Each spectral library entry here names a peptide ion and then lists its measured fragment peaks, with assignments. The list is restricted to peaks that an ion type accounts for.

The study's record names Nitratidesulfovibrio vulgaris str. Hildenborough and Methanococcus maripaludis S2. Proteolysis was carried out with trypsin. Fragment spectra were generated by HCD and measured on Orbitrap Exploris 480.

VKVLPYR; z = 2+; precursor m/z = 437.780
BEGIN PEAKS
775.484 / 7 [y6]
647.389 / 100 [y5]
548.320 / 37 [y4]
531.296 / 2 [y4-NH3]
435.236 / 22 [y3]
418.208 / 7 [y3-NH3]
388.246 / 17 [y6²⁺]
379.732 / 4 [y6-NH3²⁺]
341.256 / 2 [internal KVL]
338.183 / 3 [y2]
327.240 / 6 [b3]
309.230 / 2 [b3-H2O]
228.171 / 10 [b2]
211.145 / 2 [b2-NH3]
175.119 / 9 [y1]
136.076 / 24 [imm(Y)]
END PEAKS
Match probability: 0.99

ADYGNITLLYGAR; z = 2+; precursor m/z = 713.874
BEGIN PEAKS
1240.674 / 7 [y11]
1077.610 / 37 [y10]
1060.578 / 4 [y10-NH3]
1020.589 / 19 [y9]
1003.554 / 3 [y9-NH3]
906.546 / 28 [y8]
793.461 / 100 [y7]
718.306 / 3 [b7-NH3]
692.413 / 28 [y6]
617.254 / 3 [b6-NH3]
579.328 / 23 [y5]
521.201 / 8 [b5]
504.172 / 10 [b5-NH3]
466.243 / 25 [y4]
407.156 / 3 [b4]
350.137 / 3 [b3]
336.120 / 3 [internal DYG]
335.136 / 13 [internal YGN]
303.179 / 12 [y3]
285.158 / 5 [internal GNI]
221.093 / 4 [internal YG]
215.140 / 3 [internal IT]
187.072 / 6 [b2]
175.120 / 9 [y1]
136.076 / 52 [imm(Y)]
END PEAKS
Match probability: 0.99